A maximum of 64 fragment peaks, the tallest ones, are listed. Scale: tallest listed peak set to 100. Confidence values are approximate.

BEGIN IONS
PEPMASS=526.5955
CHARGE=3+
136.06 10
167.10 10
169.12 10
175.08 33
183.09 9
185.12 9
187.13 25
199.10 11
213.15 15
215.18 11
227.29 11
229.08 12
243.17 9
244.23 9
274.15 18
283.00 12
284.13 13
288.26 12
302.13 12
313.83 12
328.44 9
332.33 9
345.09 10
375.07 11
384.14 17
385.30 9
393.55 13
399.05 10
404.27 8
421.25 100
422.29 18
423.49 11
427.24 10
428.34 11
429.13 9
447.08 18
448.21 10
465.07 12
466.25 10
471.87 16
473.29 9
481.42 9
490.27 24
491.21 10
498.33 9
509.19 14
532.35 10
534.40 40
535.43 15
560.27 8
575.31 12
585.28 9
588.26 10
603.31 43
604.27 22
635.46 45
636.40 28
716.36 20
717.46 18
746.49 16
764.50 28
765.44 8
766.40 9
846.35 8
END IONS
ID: AS[Phospho]PHDILETIFVR
Estimated confidence: 99%
Calculated monoisotopic mass: 1576.7651 Da
Precursor error: -0.2 ppm
Protein's organism: Mus musculus
Precursor neutral mass: 1576.765 Da
Residues the ladder does not order: A1-D5
Annotation:
ion	m/z
y3	421.25
y5	635.46
b6-H3PO4	603.31
y4	534.40
y1	175.08
y6	764.50
b5-H3PO4	490.27
b6-H3PO4 iso1	604.27
b7-H3PO4	716.36
y2	274.15
y3 iso1	422.29
y4 iso1	535.43
b6-H3PO4 2+	302.13
b5	588.26
b5-H3PO4 iso1	491.21
y6 iso1	765.44
y3-NH3	404.27

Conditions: This one is from Mus musculus. The measurements were made on Orbitrap Fusion Lumos. MS2 resolution: low (0.5 m/z tolerance).